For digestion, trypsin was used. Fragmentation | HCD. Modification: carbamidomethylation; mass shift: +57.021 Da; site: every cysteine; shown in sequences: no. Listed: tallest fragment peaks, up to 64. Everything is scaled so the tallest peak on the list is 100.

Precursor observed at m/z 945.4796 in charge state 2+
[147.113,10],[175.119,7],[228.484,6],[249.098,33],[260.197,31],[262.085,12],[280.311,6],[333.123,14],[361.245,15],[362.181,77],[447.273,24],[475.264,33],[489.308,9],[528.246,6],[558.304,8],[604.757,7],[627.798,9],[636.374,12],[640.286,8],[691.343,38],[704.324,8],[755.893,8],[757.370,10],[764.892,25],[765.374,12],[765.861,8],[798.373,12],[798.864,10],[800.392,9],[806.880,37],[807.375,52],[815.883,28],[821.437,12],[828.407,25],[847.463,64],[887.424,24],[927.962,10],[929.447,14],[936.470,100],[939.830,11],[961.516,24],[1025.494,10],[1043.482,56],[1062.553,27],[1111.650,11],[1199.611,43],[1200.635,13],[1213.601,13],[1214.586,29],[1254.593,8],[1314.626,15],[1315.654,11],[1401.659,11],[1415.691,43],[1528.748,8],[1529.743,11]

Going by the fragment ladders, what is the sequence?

Neutral precursor mass: 1888.945 Da, from m/z 945.4796 at charge 2+.

y-ion ladder, read starting at the C-terminus, from H2O plus a proton (19.018):
y1 147.113: +128.095 = K
y2 260.197: +113.084 = L/I
y3 361.245: +101.048 = T
y4 489.308: +128.063 = Q
y5 636.374: +147.066 = F
y7 847.463: +211.089 = a gap (could be N + P, in either order)
y8 961.516: +114.053 = N
y9 1062.553: +101.037 = T
y10 1199.611: +137.058 = H
y11 1314.626: +115.015 = D
y12 1415.691: +101.065 = T
Mass difference, last y ion to MH+: 474.26 = an unread stretch

b series, N-terminal residue first, counted from a proton (1.007):
b2 249.098: +248.091 = a gap (could be M(+15.99) + T, in either order)
b3 362.181: +113.083 = L/I
b4 475.264: +113.083 = L/I
b6 691.343: +216.079 = a gap (could be D + T, or E + S, in either order)
b7 828.407: +137.064 = H
b8 929.447: +101.040 = T
b9 1043.482: +114.035 = N
b11 1254.593: +211.111 = a gap (could be N + P, in either order)
b12 1401.659: +147.066 = F

Partial sequence: <gap 248.091>LLTDHTN<gap 211.111>FQTLK. Any L could be I.

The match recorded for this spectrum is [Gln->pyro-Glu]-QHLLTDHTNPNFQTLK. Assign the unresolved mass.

The gap of 248.091 is [Gln->pyro-Glu]-QH, calculated 248.091.
The gap of 211.111 is PN, calculated 211.096.
The whole peptide comes to 1888.943 Da, against 1888.945 measured.

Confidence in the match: 99%
Explained peaks: y1 147.113, y2 260.197, y3 361.245, y4 489.308, y5 636.374, y7 847.463, y8 961.516, y9 1062.553, y10 1199.611, y11 1314.626, y12 1415.691, y13 1528.748, y13++ 764.892, y14++ 821.437, b2 249.098, b3 362.181, b4 475.264, b6 691.343, b7 828.407, b8 929.447, b9 1043.482, b11 1254.593, b11++ 627.798, b12 1401.659, b13 1529.743, b13++ 765.374, b14++ 815.883, y13-H2O++ 755.893, b5-H2O 558.304, b9-H2O 1025.494, b14-H2O++ 806.880, b14-NH3++ 807.375, a4 447.273, precursor-H2O++ 936.470